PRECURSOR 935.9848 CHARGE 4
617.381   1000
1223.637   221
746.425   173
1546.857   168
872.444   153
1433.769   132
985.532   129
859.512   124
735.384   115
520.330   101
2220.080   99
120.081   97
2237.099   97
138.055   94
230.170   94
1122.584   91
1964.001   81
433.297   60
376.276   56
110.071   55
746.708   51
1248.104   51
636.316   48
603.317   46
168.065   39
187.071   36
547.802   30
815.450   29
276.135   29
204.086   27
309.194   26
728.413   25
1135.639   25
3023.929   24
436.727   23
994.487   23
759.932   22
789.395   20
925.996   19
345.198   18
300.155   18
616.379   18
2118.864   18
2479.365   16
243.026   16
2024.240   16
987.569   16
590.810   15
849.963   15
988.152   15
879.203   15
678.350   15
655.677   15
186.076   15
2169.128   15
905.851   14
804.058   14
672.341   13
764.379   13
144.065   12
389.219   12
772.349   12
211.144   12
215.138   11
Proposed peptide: [TMT6plex]-DSGFVHIHTPIITSNDSEGAGELFQLEPSGK[TMT6plex]
Estimated confidence: 99%
PTMs: a TMT 6/10/11-plex tag on the N-terminus and a TMT 6/10/11-plex tag on K31
Molecular formula: C160[13C]8H260N40[15N]2O54
Intensity explained: 83%
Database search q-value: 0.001
Protein's organism: Homo sapiens
Stretches of unproven order: S2-F4, P10-I11, T13-D16, S17-G19, A20-F24
Peak labels: 110.071 [imm. H] | 120.081 [imm. F] | 187.071 [int. EG] | 211.144 [int. PI] | 215.138 [int. IT] | 230.170 [tag ion] | 276.135 [int. FQ] | 300.155 [int. GEL] | 309.194 [y4^2] | 345.198 [b1] | 376.276 [y1] | 389.219 [int. LFQ] | 433.297 [y2] | 436.727 [b6^2] | 520.330 [y3] | 603.317 [b9-H2O^2] | 617.381 [y4] | 636.316 [b4] | 728.413 [y5-H2O] | 735.384 [b5] | 746.425 [y5] | 815.450 [b13-H2O^2] | 859.512 [y6] | 872.444 [b6] | 985.532 [b7] | 987.569 [y7] | 1122.584 [b8] | 1223.637 [b9] | 1433.769 [b11] | 1546.857 [b12] | 1964.001 [b16] | 2220.080 [b19-NH3] | 2237.099 [b19]

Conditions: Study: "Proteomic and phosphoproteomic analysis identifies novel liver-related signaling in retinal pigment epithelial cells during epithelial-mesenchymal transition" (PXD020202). The sample is from Homo sapiens. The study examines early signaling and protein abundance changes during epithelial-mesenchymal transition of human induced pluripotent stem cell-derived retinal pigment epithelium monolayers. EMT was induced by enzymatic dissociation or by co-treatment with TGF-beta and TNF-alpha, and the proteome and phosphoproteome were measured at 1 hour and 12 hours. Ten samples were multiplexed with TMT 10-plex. Sample conditions: strain: hiPSC-derived retinal pigment epithelium (from IMR-90 fibroblast iPSCs); material: cells. Digestion protease: trypsin. Instrument for these spectra: Q Exactive. Fragment peaks have been charge-reduced to 1+ wherever their charge could be determined.